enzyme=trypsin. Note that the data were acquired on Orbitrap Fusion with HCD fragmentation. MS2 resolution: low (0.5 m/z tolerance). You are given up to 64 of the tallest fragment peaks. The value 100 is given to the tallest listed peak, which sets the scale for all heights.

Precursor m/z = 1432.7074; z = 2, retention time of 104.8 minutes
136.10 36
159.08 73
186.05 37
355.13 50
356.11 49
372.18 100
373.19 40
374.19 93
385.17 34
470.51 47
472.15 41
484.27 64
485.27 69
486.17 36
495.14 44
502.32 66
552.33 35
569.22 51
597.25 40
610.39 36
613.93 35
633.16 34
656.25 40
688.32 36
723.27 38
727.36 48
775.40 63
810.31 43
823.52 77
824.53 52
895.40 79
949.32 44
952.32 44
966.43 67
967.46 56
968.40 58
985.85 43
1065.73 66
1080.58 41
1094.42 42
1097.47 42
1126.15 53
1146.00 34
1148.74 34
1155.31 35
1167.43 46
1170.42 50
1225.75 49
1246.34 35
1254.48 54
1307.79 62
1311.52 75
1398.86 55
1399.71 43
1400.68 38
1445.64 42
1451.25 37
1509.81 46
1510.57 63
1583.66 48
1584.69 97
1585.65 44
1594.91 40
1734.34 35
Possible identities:
#1 ANWLNQLQSLLGQSSSSTSSSADQGLGK 0.90
Modifications: none
Formula: C119H194N36O46
Calculated monoisotopic mass: 2863.3948 Da
Precursor mass error: +1.9 ppm
Share of listed intensity explained: 30%
Cleavages seen: 11 of 27
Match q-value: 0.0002
Order not shown by the fragments: A1-N2, N5-Q6, L7-Q8, S9-L11, G12-S14, S15-S20, A22-D23, G25-K28
Interpreted peaks:
136.10 36 n/a
159.08 73 imm(W)
186.05 37 b2
355.13 50 b3-NH3
356.11 49 n/a
372.18 100 b3
373.19 40 n/a
374.19 93 y4
385.17 34 n/a
470.51 47 n/a
472.15 41 n/a
484.27 64 y5-H2O
485.27 69 b4
486.17 36 n/a
495.14 44 n/a
502.32 66 y5
552.33 35 n/a
569.22 51 n/a
597.25 40 n/a
610.39 36 n/a
613.93 35 n/a
633.16 34 n/a
656.25 40 y14++
688.32 36 y7
723.27 38 n/a
727.36 48 b6
775.40 63 y8
810.31 43 n/a
823.52 77 n/a
824.53 52 n/a
895.40 79 n/a
949.32 44 y10 or y20++
952.32 44 n/a
966.43 67 n/a
967.46 56 n/a
968.40 58 b8
985.85 43 n/a
1065.73 66 n/a
1080.58 41 n/a
1094.42 42 n/a
1097.47 42 n/a
1126.15 53 n/a
1146.00 34 n/a
1148.74 34 n/a
1155.31 35 n/a
1167.43 46 n/a
1170.42 50 n/a
1225.75 49 n/a
1246.34 35 n/a
1254.48 54 n/a
1307.79 62 n/a
1311.52 75 y14
1398.86 55 n/a
1399.71 43 n/a
1400.68 38 n/a
1445.64 42 n/a
1451.25 37 n/a
1509.81 46 n/a
1510.57 63 n/a
1583.66 48 y17
1584.69 97 n/a
1585.65 44 n/a
1594.91 40 n/a
1734.34 35 n/a